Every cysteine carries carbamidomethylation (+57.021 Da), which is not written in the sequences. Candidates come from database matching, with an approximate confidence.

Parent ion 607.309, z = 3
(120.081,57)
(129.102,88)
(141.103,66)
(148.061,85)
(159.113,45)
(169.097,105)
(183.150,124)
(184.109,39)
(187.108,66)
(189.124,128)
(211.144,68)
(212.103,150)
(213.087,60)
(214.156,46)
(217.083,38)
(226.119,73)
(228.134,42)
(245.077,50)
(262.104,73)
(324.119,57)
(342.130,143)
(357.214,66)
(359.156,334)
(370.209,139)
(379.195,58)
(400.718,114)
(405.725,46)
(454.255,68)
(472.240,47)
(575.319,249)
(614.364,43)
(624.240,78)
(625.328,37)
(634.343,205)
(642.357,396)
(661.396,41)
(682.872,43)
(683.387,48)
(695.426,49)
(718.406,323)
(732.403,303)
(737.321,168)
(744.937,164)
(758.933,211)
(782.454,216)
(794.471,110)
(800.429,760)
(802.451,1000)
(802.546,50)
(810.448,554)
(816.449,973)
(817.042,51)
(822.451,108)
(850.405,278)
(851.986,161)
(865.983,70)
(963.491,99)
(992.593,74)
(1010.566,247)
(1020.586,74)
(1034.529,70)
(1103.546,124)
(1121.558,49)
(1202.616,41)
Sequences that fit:
- DEQNHLLIASVQLPNE: confident
Modified residues: none | Chemical formula: C78H126N22O28 | Monoisotopic mass: 1818.9112 Da | Backbone bonds with an ion: 11 of 15 | From protein: Probable histone-binding protein Caf1 (LOC113509042, A0A7E5X604) | Residues: 76-91
Fragment matches:
(120.081,57) = none
(129.102,88) = none
(141.103,66) = none
(148.061,85) = y(1)
(159.113,45) = none
(169.097,105) = none
(183.150,124) = none
(184.109,39) = none
(187.108,66) = none
(189.124,128) = none
(211.144,68) = none
(212.103,150) = none
(213.087,60) = none
(214.156,46) = none
(217.083,38) = a(2)
(226.119,73) = none
(228.134,42) = none
(245.077,50) = b(2)
(262.104,73) = y(2)
(324.119,57) = none
(342.130,143) = y(3)-NH3
(357.214,66) = none
(359.156,334) = y(3)
(370.209,139) = none
(379.195,58) = none
(400.718,114) = none
(405.725,46) = none
(454.255,68) = none
(472.240,47) = y(4)
(575.319,249) = none
(614.364,43) = none
(624.240,78) = b(5)
(625.328,37) = none
(634.343,205) = none
(642.357,396) = none
(661.396,41) = none
(682.872,43) = none
(683.387,48) = none
(695.426,49) = none
(718.406,323) = none
(732.403,303) = none
(737.321,168) = b(6)
(744.937,164) = none
(758.933,211) = none
(782.454,216) = none
(794.471,110) = none
(800.429,760) = none
(802.451,1000) = none
(802.546,50) = none
(810.448,554) = none
(816.449,973) = none
(817.042,51) = none
(822.451,108) = none
(850.405,278) = b(7)
(851.986,161) = none
(865.983,70) = none
(963.491,99) = b(8)
(992.593,74) = none
(1010.566,247) = none
(1020.586,74) = none
(1034.529,70) = b(9)
(1103.546,124) = b(10)-H2O
(1121.558,49) = b(10)
(1202.616,41) = b(11)-H2O

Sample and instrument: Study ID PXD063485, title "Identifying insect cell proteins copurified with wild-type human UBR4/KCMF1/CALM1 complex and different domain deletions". Sample from Trichoplusia ni. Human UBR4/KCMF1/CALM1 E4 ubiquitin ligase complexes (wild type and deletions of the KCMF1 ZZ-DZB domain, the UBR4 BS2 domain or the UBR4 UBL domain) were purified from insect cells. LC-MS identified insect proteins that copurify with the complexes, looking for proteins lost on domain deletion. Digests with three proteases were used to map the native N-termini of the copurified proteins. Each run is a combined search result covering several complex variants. Proteolysis was carried out with Asp-N. For these measurements the instrument was Orbitrap Exploris 480 and fragmentation was done by HCD.